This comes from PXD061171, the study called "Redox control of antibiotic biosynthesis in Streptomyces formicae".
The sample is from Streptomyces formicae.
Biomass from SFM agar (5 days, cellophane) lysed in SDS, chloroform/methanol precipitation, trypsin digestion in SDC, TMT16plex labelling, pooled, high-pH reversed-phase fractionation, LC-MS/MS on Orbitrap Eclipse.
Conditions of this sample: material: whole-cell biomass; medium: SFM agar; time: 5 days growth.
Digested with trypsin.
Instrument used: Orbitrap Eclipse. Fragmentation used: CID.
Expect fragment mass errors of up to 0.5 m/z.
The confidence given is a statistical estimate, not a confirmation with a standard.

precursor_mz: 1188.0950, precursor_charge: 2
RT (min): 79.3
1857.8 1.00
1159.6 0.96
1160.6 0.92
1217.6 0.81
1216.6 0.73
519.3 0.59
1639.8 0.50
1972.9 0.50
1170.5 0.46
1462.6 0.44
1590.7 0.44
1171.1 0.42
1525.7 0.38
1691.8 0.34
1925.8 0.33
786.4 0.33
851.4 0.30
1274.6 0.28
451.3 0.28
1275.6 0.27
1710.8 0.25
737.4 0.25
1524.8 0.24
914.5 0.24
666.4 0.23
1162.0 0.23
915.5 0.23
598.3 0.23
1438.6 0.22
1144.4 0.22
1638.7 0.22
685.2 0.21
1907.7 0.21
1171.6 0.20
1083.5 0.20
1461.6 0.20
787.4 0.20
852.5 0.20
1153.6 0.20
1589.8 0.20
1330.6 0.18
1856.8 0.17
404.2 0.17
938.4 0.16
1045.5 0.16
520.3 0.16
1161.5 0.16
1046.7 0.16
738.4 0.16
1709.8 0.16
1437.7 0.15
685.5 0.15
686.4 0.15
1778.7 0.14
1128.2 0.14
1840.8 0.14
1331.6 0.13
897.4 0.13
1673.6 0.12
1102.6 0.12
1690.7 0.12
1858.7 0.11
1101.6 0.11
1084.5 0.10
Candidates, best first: {"[TMTpro]-VDFANSYDNMQTSFK[TMTpro]": 0.99}
Modified residues: a TMTpro tag on the N-terminus and a TMTpro tag on K15
Elemental formula: C93[13C]14H161N21[15N]4O33S
Calculated monoisotopic mass: 2374.1760 Da
Intensity explained: 47%
Bonds covered: 14 of 14
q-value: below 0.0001
Protein: Maltose/maltodextrin ABC transporter, substrate binding periplasmic protein MalE (KY5_2223, A0A291Q685)
Protein positions: 251-265
Taxon: Streptomyces formicae
Order not shown by the fragments: none
Peak labels:
1857.8 1.00 = n/a
1159.6 0.96 = y7
1160.6 0.92 = n/a
1217.6 0.81 = n/a
1216.6 0.73 = b8
519.3 0.59 = b2
1639.8 0.50 = n/a
1972.9 0.50 = n/a
1170.5 0.46 = n/a
1462.6 0.44 = n/a
1590.7 0.44 = n/a
1171.1 0.42 = n/a
1525.7 0.38 = n/a
1691.8 0.34 = n/a
1925.8 0.33 = n/a
786.4 0.33 = y4
851.4 0.30 = b5
1274.6 0.28 = y8
451.3 0.28 = y1
1275.6 0.27 = y8 13C
1710.8 0.25 = n/a
737.4 0.25 = b4
1524.8 0.24 = y10
914.5 0.24 = y5
666.4 0.23 = b3
1162.0 0.23 = n/a
915.5 0.23 = n/a
598.3 0.23 = y2
1438.6 0.22 = n/a
1144.4 0.22 = n/a
1638.7 0.22 = y11
685.2 0.21 = n/a
1907.7 0.21 = b14-NH3
1171.6 0.20 = n/a
1083.5 0.20 = b7-H2O
1461.6 0.20 = b10
787.4 0.20 = y4 13C
852.5 0.20 = b5 13C
1153.6 0.20 = n/a
1589.8 0.20 = b11
1330.6 0.18 = b9
1856.8 0.17 = y13
404.2 0.17 = b1
938.4 0.16 = b6
1045.5 0.16 = y6
520.3 0.16 = b2 13C
1161.5 0.16 = n/a
1046.7 0.16 = n/a
738.4 0.16 = n/a
1709.8 0.16 = y12
1437.7 0.15 = y9
685.5 0.15 = y3
686.4 0.15 = n/a
1778.7 0.14 = n/a
1128.2 0.14 = n/a
1840.8 0.14 = n/a
1331.6 0.13 = b9 13C
897.4 0.13 = y5-NH3
1673.6 0.12 = b12-NH3
1102.6 0.12 = n/a
1690.7 0.12 = b12
1858.7 0.11 = n/a
1101.6 0.11 = b7
1084.5 0.10 = b7-H2O 13C